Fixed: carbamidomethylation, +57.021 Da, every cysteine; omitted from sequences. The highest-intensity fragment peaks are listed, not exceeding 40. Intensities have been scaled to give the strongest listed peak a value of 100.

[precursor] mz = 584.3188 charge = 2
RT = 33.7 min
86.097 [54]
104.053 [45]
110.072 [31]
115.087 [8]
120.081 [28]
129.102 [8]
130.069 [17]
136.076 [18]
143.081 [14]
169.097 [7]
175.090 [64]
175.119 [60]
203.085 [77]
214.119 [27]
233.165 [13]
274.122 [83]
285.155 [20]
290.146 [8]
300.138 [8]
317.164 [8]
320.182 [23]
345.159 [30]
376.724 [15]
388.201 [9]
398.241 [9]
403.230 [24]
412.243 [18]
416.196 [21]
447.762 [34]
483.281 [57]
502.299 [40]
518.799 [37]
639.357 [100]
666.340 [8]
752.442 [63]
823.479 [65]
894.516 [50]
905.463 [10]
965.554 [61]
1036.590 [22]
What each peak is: 175.119: y1 +R, 290.146: y2 +D, 403.230: y3 +L, 502.299: y4 +V, 639.357: y5 +H, 320.182: y5²⁺, 752.442: y6 +L, 376.724: y6²⁺, 823.479: y7 +A, 412.243: y7²⁺, 894.516: y8 +A, 447.762: y8²⁺, 965.554: y9 +A, 483.281: y9²⁺, 1036.590: y10 +A, 518.799: y10²⁺, 203.085: b2 +MA, 274.122: b3 +A, 345.159: b4 +A, 416.196: b5 +A, 666.340: b7 +LH, 175.090: a2, 317.164: a4, 388.201: a5, 115.087: int AA-CO, 143.081: int AA, 214.119: int AAA, 285.155: int AAAA, 86.097: imm. L/I, 104.053: imm. M, 110.072: imm. H
Peptide matches: {"MAAAALHVLDR": 0.99}
Mods: none; Calculated monoisotopic mass: 1166.6230 Da; Intensity explained: 91%; Cleavages seen: 10 of 10; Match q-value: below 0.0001; Taxon: Cupriavidus necator; Measured neutral mass: 1166.623 Da

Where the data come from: Sample from Cupriavidus necator H16. Bead-beating lysis in urea/TEAB, DTT reduction, chloroacetamide alkylation, Lys-C and trypsin digestion, SPE cleanup; nanoLC C18 (50 cm) 90 min gradient on Q Exactive HF, data-dependent top-8 acquisition, label-free. Conditions of this sample: strain: H16 (DSM 428); genome: GCA_000009285.2; material: whole cells; setting: chemostat steady state; medium: minimal medium, ammonium limitation (fructose carbon source); dilution rate: 0.20 per hour. Proteolysis: trypsin. Acquisition details: instrument Q Exactive HF, fragmentation HCD.